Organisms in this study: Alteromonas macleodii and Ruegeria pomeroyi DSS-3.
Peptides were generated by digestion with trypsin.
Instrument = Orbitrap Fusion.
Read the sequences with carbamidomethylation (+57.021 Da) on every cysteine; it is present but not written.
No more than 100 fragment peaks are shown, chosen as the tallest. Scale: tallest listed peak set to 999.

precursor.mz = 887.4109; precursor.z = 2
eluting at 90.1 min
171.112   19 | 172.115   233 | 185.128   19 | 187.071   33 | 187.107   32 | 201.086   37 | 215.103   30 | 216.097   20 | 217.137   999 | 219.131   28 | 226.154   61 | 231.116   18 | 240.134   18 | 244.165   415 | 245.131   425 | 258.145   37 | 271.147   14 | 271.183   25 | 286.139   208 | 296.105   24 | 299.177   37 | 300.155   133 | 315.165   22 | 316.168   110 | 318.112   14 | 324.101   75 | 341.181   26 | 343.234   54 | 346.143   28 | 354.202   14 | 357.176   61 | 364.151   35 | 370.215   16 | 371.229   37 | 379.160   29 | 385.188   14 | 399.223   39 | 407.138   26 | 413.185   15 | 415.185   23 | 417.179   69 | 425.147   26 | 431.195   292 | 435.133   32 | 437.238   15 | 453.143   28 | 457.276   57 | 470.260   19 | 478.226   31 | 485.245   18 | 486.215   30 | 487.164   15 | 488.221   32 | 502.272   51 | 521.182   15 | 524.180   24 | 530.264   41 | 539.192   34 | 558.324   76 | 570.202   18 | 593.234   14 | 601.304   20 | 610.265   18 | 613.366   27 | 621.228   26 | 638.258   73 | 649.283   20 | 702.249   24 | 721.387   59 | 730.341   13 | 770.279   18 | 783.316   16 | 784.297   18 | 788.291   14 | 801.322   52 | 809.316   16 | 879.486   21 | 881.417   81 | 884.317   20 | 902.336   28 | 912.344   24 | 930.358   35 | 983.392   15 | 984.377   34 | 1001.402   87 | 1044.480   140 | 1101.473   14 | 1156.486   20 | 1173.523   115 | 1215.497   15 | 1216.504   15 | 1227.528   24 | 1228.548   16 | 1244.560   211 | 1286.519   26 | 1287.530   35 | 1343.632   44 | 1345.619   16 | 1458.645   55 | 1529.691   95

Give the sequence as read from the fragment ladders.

With a charge of 2+, the precursor at m/z 887.4109 amounts to 1772.807 Da as a neutral molecule.

Beginning at water plus a proton (19.018), read the y ions from the C-terminus:
y2 244.165: +225.147 = a gap (could be K + P, in either order)
y3 343.234: +99.069 = V
y4 457.276: +114.042 = N
y5 558.324: +101.048 = T
y6 721.387: +163.063 = Y
y7 881.417: +160.030 = C(+57.02)
y8 1044.480: +163.063 = Y
y9 1173.523: +129.043 = E
y10 1244.560: +71.037 = A
y11 1343.632: +99.072 = V
y12 1458.645: +115.013 = D
y13 1529.691: +71.046 = A
What remains between the final y ion and the whole peptide (MH+)? 244.12 = a gap (could be F + P, or L/I + M, in either order)

We read the b series from the N-terminus, starting from a proton (1.007):
b2 245.131: +244.124 = a gap (could be F + P, or L/I + M, in either order)
b3 316.168: +71.037 = A
b4 431.195: +115.027 = D
b5 530.264: +99.069 = V
b6 601.304: +71.040 = A
b7 730.341: +129.037 = E
b 1216.504: +486.163 = a gap, not read here

Result: (244.124 Da)ADVAEYCYTNV(225.147 Da), incomplete where a mass is shown.

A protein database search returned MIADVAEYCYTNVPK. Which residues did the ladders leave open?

- MI: calculated 244.125, observed 244.124
- PK: calculated 225.148, observed 225.147
Its calculated mass is 1772.811 Da, and the precursor gives 1772.807.

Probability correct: 0.99
What each peak is:
VA internal	171.112
IA internal	185.128
AD internal	187.071
DV-CO internal	187.107
AE internal	201.086
DV internal	215.103
TN internal	216.097
a2	217.137
y2-H2O	226.154
y2	244.165
b2	245.131
ADV internal	286.139
YC-CO internal	296.105
IAD internal	300.155
TNV internal	315.165
b3	316.168
YC internal	324.101
y3	343.234
ADVA internal	357.176
AEY internal	364.151
YTN internal	379.160
IADV internal	399.223
CYT-H2O internal	407.138
b4-H2O	413.185
DVAE internal	415.185
CYT internal	425.147
b4	431.195
EYC-H2O internal	435.133
EYC internal	453.143
y4	457.276
YTNV internal	478.226
YCY internal	487.164
a5	502.272
AEYC internal	524.180
b5	530.264
CYTN internal	539.192
y5	558.324
b6	601.304
y6	721.387
b7	730.341
y7	881.417
y8	1044.480
y9-NH3	1156.486
y9	1173.523
b10	1216.504
y10-NH3	1227.528
y10	1244.560
y11	1343.632
y12	1458.645
y13	1529.691